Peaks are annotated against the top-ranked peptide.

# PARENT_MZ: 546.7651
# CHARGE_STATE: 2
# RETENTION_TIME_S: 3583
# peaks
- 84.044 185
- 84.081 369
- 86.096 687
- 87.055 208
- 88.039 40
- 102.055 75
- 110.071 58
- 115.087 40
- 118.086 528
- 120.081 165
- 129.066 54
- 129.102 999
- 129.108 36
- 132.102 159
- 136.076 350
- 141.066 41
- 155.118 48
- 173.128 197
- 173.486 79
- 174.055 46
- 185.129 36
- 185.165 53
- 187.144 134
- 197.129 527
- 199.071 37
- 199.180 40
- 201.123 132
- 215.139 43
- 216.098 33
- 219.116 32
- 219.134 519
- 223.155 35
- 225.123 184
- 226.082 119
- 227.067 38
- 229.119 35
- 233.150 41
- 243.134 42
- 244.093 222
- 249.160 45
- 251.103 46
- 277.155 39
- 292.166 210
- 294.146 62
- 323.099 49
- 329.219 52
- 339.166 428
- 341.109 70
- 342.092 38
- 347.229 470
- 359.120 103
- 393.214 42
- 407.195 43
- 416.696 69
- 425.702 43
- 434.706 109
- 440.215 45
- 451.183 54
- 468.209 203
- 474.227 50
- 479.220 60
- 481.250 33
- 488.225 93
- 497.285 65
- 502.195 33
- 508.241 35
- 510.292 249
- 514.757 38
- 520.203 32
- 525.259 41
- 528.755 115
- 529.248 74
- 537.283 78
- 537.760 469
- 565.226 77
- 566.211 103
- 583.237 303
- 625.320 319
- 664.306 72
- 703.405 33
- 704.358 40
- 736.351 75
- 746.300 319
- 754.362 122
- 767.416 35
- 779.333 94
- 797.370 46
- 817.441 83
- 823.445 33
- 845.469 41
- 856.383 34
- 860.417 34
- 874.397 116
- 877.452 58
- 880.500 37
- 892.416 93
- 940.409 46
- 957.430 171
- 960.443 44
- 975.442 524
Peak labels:
y1 +V: 118.086
y2 +T: 219.134
y3 +K: 347.229
y4 +Y: 510.292
y5 +D: 625.320
y6 +E: 754.362
y7 2+ +N: 434.706
b2 +[Gln->pyro-Glu]-QL: 225.123
b3 +N: 339.166
b4 +E: 468.209
b5 +D: 583.237
b6 +Y: 746.300
b7 +K: 874.397
b8 +T: 975.442
b8 2+: 488.225
y2-H2O: 201.123
y3-H2O: 329.219
y6-H2O: 736.351
y7-H2O 2+: 425.702
b4-NH3: 451.183
b5-H2O: 565.226
b5-NH3: 566.211
b7-H2O: 856.383
b8-H2O: 957.430
b8-H2O 2+: 479.220
a1: 84.044
a2: 197.129
a4: 440.215
p-H2O 2+: 537.760
int. NE-CO: 216.098
int. NE-H2O: 226.082
int. NE: 244.093
int. YK: 292.166
int. NED-H2O: 341.109
int. NED: 359.120
int. YKT: 393.214
int. DYK: 407.195
int. DYKT: 508.241
K-NH3 immonium: 84.081
L/I immonium: 86.096
N immonium: 87.055
D immonium: 88.039
E immonium: 102.055
Y immonium: 136.076
Sequences that fit:
* [Gln->pyro-Glu]-QLNEDYKTV [confident]
Chemical formula: C48H73N11O18
Theoretical neutral mass: 1091.5135 Da
Error: +2.0 ppm
Share of listed intensity explained: 69%
Bonds covered: 7 of 8
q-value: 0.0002
Taxon: Homo sapiens
Precursor neutral mass: 1091.516 Da

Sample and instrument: In terms of species, the sample is from Homo sapiens. Sample conditions: run type: fraction series; strain: SK-N-MC expressing HLA-A*02:01; material: cells; health: Ewing sarcoma; treatment: interferon gamma; dose: 100 IU/mL; time: 24 h; extract: HLA class I peptides (bb7.2 immunoprecipitation); fraction: 2. Measurement was carried out with no protease digestion. Mass spectrometer Orbitrap Fusion, fragmentation HCD.